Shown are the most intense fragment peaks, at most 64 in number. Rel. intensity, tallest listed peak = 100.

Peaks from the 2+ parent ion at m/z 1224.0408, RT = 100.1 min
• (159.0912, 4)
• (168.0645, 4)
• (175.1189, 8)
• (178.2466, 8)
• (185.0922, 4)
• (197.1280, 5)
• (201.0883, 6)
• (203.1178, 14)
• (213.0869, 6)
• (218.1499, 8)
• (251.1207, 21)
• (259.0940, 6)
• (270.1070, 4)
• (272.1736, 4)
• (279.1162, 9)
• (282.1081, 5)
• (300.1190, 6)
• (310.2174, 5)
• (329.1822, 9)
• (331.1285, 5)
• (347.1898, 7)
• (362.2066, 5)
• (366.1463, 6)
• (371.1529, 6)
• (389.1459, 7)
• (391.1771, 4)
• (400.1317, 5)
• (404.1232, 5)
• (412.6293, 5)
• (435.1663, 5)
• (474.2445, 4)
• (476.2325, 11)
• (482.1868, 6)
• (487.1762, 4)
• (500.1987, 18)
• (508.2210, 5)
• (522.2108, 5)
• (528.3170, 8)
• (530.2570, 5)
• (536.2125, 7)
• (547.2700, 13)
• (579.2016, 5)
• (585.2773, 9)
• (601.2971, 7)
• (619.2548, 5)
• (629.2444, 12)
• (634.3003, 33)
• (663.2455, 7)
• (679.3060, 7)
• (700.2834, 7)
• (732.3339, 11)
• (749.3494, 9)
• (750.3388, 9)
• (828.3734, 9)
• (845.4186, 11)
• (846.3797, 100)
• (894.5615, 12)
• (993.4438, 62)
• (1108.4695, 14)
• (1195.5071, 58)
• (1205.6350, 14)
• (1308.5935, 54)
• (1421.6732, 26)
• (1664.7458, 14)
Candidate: FMSSSGGEGWILSDFPDSAEEAK (99%)
Modified residues: none
Peaks accounted for:
| m/z | ion |
|---|---|
| 159.0912 | imm W |
| 185.0922 | int(PD-CO) |
| 213.0869 | int(PD) |
| 218.1499 | y2 |
| 251.1207 | a2 |
| 279.1162 | b2 |
| 282.1081 | int(PDS-H2O) |
| 300.1190 | int(PDS) |
| 329.1822 | y3-H2O |
| 347.1898 | y3 |
| 366.1463 | b3 |
| 371.1529 | int(PDSA) |
| 435.1663 | b4-H2O |
| 476.2325 | y4 |
| 500.1987 | int(PDSAE) |
| 547.2700 | y5 |
| 634.3003 | y6 |
| 828.3734 | y8-H2O |
| 846.3797 | y8 |
| 993.4438 | y9 |
| 1108.4695 | y10 |
| 1195.5071 | y11 |
| 1308.5935 | y12 |
| 1421.6732 | y13 |

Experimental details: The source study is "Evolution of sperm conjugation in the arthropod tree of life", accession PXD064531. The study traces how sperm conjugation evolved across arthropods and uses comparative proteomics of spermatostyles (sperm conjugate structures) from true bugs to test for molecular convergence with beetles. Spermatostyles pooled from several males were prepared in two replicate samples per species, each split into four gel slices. The sample: organism: Cuerna striata; material: spermatostyles (pooled from several males); extract: SDS-PAGE gel slice, in-gel tryptic digest; fraction: gel slice 3. Proteolysis was carried out with trypsin. The mass spectrometer was Orbitrap Fusion Lumos.